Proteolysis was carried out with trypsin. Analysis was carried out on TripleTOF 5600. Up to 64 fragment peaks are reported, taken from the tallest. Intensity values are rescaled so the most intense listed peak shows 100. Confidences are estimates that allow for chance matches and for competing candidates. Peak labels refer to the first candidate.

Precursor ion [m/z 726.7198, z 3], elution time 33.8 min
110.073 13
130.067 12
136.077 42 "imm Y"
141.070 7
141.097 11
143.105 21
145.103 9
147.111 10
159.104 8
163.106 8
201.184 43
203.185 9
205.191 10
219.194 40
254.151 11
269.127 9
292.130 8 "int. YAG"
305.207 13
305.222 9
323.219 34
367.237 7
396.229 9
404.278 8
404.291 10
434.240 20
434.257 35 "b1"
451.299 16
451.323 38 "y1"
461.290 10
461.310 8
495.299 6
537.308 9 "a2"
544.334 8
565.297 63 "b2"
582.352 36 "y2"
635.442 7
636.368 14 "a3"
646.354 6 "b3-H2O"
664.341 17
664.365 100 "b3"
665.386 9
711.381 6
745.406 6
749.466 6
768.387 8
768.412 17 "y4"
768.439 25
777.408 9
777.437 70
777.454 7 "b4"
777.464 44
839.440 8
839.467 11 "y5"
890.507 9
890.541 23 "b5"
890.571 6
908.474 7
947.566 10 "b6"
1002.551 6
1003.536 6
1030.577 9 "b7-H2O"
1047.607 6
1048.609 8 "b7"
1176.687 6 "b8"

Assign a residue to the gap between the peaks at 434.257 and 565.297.
Gap of 131.040 observed, consistent with residue mass 131.040 for methionine (M).

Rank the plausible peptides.
[+304.2054]-EMVILGTQYAGEMK[+304.2054] (prob. 99%)